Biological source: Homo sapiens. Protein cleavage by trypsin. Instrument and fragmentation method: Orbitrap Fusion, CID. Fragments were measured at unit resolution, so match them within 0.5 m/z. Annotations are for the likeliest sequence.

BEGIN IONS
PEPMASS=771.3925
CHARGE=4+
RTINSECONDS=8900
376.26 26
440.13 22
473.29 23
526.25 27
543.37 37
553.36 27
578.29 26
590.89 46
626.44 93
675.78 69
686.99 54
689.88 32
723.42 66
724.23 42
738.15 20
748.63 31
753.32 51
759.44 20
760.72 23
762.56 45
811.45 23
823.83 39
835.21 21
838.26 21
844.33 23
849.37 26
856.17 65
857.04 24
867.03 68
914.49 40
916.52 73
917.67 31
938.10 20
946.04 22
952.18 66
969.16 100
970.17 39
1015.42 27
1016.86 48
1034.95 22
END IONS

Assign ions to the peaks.
969.16 b16 2+, 626.44 b9 2+, 916.52 y7, 675.78 b10 2+, 867.03 y15 2+, 952.18 y17 2+, 856.17 b14 2+, 686.99 y11 2+, 753.32 y6, 1016.86 y18 2+, 590.89 b8 2+, 914.49 b6, 823.83 y14 2+, 917.67 y7 M+1, 553.36 y4, 1015.42 y8, 526.25 b7 2+, 578.29 y15 3+, 440.13 y3, 1034.95 b17 2+

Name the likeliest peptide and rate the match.
[TMT6plex]-QGWTVLHEAVSTGDPEMVYTVLQHR (prob. 99%)

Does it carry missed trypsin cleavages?
None.

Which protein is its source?
Ankyrin repeat domain-containing protein 13A (ANKRD13A, Q8IZ07), residues 73 to 97.

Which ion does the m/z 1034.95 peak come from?
At m/z 1034.95: b17 2+, corresponding to the first 17 residues (QGWTVLHEAVSTGDPEM), charge 2+.

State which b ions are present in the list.
b6, b7, b8, b9, b10, b14, b16 and b17.